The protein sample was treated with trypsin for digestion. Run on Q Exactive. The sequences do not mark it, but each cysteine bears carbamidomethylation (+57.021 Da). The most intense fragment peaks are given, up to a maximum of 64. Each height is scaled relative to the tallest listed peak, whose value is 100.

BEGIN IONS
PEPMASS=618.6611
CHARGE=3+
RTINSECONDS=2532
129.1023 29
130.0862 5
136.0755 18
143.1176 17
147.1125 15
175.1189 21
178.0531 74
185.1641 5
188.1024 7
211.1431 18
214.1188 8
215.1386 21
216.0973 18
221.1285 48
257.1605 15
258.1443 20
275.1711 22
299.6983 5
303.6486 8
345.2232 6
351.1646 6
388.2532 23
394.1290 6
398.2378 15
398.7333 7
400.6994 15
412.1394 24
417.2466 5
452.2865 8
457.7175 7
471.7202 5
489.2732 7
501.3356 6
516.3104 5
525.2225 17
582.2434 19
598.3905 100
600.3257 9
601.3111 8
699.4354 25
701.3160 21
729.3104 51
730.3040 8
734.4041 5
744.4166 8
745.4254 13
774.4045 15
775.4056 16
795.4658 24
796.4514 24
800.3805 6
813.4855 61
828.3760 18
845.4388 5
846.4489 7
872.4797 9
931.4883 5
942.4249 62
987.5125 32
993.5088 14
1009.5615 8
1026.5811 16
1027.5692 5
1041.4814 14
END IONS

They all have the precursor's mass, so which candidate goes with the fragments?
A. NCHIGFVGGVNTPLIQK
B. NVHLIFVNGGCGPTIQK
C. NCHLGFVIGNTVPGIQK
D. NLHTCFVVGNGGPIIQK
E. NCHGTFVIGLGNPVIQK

A. Matched b and y fragment ions: 17 for A, 4 for B, 9 for C, 6 for D and 4 for E.

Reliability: firm
Peak identities: y1-H2O 129.1023 | y1-NH3 130.0862 | y1 147.1125 | internal NT-CO 188.1024 | internal PL 211.1431 | internal VN 214.1188 | internal NT 216.0973 | y2-H2O 257.1605 | y2-NH3 258.1443 | y2 275.1711 | y5++ 299.6983 | y3 388.2532 | b3-H2O 394.1290 | y7-H2O++ 398.2378 | y7-NH3++ 398.7333 | b3 412.1394 | internal PLIQ 452.2865 | b9++ 471.7202 | y4 501.3356 | b4 525.2225 | b5 582.2434 | y5 598.3905 | y6 699.4354 | a6 701.3160 | b6 729.3104 | y7-H2O 795.4658 | y7-NH3 796.4514 | a7 800.3805 | y7 813.4855 | b7 828.3760 | b16-H2O++ 845.4388 | b9 942.4249 | y10-NH3 1009.5615 | y10 1026.5811 | b10 1041.4814
Probably mixed in: TFDQDLVLER, 2+, precursor 618.32. Ions: y1 175.1189 | y3 417.2466 | y4 516.3104 | y7 872.4797 | y8 987.5125